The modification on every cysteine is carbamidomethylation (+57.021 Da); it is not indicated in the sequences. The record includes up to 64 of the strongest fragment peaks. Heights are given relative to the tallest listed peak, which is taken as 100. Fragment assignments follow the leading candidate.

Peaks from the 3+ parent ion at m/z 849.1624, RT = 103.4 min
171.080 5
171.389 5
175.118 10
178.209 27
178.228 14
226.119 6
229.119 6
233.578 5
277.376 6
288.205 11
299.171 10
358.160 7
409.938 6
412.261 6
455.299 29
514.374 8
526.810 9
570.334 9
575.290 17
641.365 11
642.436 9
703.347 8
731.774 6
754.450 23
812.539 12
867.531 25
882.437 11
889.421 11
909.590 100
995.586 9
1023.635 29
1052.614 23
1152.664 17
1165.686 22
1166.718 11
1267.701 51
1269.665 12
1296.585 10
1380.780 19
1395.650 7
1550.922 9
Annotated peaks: {"y1": 175.118, "y2": 288.205, "y4": 514.374, "y5": 642.436, "y7": 812.539, "y8": 909.590, "y8 2+": 455.299, "y9": 1023.635, "y10": 1152.664, "y11": 1267.701, "y12": 1380.780, "b5": 641.365, "b6": 754.450, "b7": 867.531, "b8": 995.586, "b9": 1052.614, "b9 2+": 526.810, "b10": 1165.686, "int. ID": 229.119, "int. IQG": 299.171, "int. IDE": 358.160}
Sequence: LAK(gg)DVLIQGLIDENPGLQLIIR
Probability: 0.99
Molecular formula: C114H197N31O34
Calculated monoisotopic mass: 2544.4639 Da
Mass error: +0.6 ppm
Cleavages seen: 15 of 21
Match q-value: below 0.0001
Protein: DNA-dependent protein kinase catalytic subunit (PRKDC, P78527)
Taxon: Homo sapiens
Observed mass: 2544.465 Da

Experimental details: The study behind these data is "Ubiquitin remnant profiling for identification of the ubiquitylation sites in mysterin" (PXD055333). This one is from Homo sapiens. Recorded for this sample: strain: HEK293T; material: cells; genotype: mysterin RZ finger mutant (H4509A) overexpression; extract: K-ε-GG ubiquitin remnant peptide enrichment. The sample was digested using trypsin. Spectra were acquired by HCD fragmentation; the instrument was Orbitrap Fusion Lumos.